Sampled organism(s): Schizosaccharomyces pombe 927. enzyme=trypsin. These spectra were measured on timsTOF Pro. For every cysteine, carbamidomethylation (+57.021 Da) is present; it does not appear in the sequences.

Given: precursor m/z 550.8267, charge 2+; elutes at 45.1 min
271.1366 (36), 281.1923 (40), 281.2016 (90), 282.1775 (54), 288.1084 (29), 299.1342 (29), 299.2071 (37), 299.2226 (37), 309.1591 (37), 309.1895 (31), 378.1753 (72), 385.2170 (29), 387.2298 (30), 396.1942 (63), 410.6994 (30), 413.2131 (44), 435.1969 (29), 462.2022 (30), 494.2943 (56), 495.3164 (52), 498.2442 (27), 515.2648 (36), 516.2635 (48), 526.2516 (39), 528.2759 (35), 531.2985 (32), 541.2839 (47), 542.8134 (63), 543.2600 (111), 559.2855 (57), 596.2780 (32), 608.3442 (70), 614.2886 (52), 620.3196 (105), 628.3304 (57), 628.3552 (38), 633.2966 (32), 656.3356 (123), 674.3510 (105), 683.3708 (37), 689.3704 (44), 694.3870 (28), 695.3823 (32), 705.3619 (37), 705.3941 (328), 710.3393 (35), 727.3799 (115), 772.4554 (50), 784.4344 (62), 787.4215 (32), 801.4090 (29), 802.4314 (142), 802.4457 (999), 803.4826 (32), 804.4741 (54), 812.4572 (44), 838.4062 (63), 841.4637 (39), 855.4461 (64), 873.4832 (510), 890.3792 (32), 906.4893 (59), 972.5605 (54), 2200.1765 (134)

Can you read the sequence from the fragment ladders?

The uncharged mass of the precursor at m/z 550.8267 (2+) is 1099.639 Da.

y ladder from the C-terminus, baseline water + proton = 19.018:
y ion 494.2943: +475.2765 = a gap, left open
y ion 608.3442: +114.0499 = N
y ion 705.3941: +97.0499 = P
y ion 802.4457: +97.0516 = P
y ion 873.4832: +71.0375 = A
y ion 972.5605: +99.0773 = V
Delta mass, final y ion to intact peptide (MH+): 128.09 = K

b ladder, read from the N-terminal end, beginning with a proton (1.007):
b ion 299.2071: +298.1998 = a gap, left open
b ion 694.3870: +395.1799 = a gap, left open
b ion 841.4637: +147.0767 = F
Step from the last b ion to MH+ less water: 241.17 = a gap that fits K + L/I (order open)

Between the cleavages of b 694.3870 and y 494.2943, by the precursor mass: 87.03 = S

Sequence with mass gaps: KVAPPNSF[gap 241.17].

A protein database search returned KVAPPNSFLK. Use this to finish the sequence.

241.17 Da is LK, whose residues add up to 241.179.
Whole peptide: calculated 1099.639 Da, measured 1099.639.

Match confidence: 0.99
Matched peaks: b(3)-H2O = 281.2016 | b(3)-NH3 = 282.1775 | int PNS = 299.1342 | b(3) = 299.2071 | y(4) = 494.2943 | int PPNSF = 543.2600 | int PNSFL = 559.2855 | y(5) = 608.3442 | int PPNSFL = 656.3356 | b(7) = 694.3870 | y(6) = 705.3941 | y(7)-H2O = 784.4344 | y(7) = 802.4457 | b(8) = 841.4637 | y(8) = 873.4832 | y(9) = 972.5605